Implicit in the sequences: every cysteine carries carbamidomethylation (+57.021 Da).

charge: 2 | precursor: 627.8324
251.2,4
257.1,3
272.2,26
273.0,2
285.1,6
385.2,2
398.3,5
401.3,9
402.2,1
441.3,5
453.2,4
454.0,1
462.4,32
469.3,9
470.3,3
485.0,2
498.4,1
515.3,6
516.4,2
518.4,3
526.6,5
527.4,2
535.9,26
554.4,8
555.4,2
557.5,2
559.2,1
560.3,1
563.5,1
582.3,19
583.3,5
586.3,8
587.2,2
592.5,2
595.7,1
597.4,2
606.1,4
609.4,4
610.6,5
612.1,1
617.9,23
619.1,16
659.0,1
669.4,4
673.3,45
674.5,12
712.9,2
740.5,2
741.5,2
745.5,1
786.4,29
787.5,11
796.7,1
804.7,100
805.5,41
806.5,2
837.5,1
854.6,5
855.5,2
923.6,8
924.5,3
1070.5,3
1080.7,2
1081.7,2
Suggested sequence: ALFHLSANPER, very strong, 99%
Elemental formula: C56H87N17O16; Theoretical neutral mass: 1253.6517 Da; Mass error: -1.1 ppm; From protein: Uncharacterized protein (Tb10.70.7650, Q38CI0); Residues the ladder does not order: P9-R11
Peak annotations:
mz,ion
401.3,y_3
515.3,y_4
586.3,y_5
673.3,y_6
786.4,y_7
923.6,y_8
462.4,y_8(2+)
1070.5,y_9
535.9,y_9(2+)
592.5,y_10(2+)
469.3,b_4
582.3,b_5
669.4,b_6
441.3,a_4
554.4,a_5
402.2,y_3 iso1
470.3,b_4 iso1
516.4,y_4 iso1
583.3,b_5 iso1
587.2,y_5 iso1
674.5,y_6 iso1
787.5,y_7 iso1
924.5,y_8 iso1

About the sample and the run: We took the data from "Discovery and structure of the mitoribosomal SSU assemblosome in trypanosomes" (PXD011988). The sample originates from Trypanosoma brucei brucei TREU927. Recorded for this sample: strain: TREU927; material: affinity-purified mitoribosomal small subunit assembly intermediate. Proteolytic enzyme: trypsin. Instrument for these spectra: LTQ Orbitrap Elite. Fragment masses are of low resolution, good to about 0.5 m/z.